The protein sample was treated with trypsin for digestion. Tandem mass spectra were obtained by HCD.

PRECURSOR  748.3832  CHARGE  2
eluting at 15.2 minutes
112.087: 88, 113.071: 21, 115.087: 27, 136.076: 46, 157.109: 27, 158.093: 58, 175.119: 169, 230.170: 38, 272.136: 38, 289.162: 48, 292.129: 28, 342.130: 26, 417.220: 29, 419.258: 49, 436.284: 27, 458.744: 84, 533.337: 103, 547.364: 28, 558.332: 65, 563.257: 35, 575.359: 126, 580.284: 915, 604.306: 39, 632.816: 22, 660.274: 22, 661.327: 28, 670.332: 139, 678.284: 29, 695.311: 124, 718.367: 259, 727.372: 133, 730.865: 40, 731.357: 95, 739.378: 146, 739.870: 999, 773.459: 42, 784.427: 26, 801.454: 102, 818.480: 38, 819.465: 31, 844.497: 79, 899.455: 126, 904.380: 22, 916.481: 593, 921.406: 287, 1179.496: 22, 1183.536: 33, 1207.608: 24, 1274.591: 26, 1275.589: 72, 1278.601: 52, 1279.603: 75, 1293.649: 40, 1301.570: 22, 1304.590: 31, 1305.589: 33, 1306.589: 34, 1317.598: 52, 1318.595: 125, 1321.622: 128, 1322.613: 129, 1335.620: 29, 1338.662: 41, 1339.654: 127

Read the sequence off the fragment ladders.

Precursor m/z 748.3832 at 2+ works out to 1494.752 Da neutral mass.

y series from the C-terminal end, starting value H2O + H+ (19.018):
y1 175.119: +156.101 = R
y ion 289.162: +114.043 = a mass that would fit N, or G + G
y ion 417.220: +128.058 = Q
y ion 580.284: +163.064 = Y
y ion 695.311: +115.027 = D
y ion 921.406: +226.095 = a gap (could be E + P, in either order)
The last y ion falls 574.35 short of MH+, which corresponds to a gap (could be N + R, after taking off the terminal +304.21, in either order)

Reading the b ions from the N-terminus, with a proton (1.007) as the start:
b1 419.258: +418.251 = N with the terminal +304.21
b2 575.359: +156.101 = R
b4 801.454: +226.095 = a gap (could be E + P, in either order)
b5 916.481: +115.027 = D
b7 1207.608: +291.127 = a gap (could be Q + Y, in either order)
Difference between MH+ less water and the last b ion: 270.14 = a gap (could be N + R, in either order)

Partial sequence: [TMTpro]-NR<gap 226.095>DYQ<gap 114.043>R.

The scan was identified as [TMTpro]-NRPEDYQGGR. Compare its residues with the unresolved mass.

PE accounts for the 226.095 gap (calc. 226.095).
GG accounts for the 114.043 gap (calc. 114.043).
Whole peptide: calculated 1494.750 Da, measured 1494.752.

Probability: 0.99
Annotated peaks: 739.870 is precursor-NH3(2+), 580.284 is y_5, 916.481 is b_5, 921.406 is y_8, 175.119 is y_1, 739.378 is precursor-H2O(2+), 575.359 is b_2, 899.455 is b_5-NH3, 695.311 is y_6, 801.454 is b_4, 112.087 is immonium R-NH3, 458.744 is b_5(2+), 558.332 is b_2-NH3, 158.093 is y_1-NH3, 419.258 is b_1, 289.162 is y_3, 136.076 is immonium Y, 773.459 is a_4, 604.306 is b_7(2+), 272.136 is y_3-NH3, 563.257 is y_5-NH3, 678.284 is y_6-NH3, 417.220 is y_4, 661.327 is b_9(2+), 292.129 is YQ internal, 547.364 is a_2, 157.109 is y_1-H2O, 784.427 is b_4-NH3, 342.130 is PED internal, 1207.608 is b_7, 904.380 is y_8-NH3, 632.816 is b_8(2+)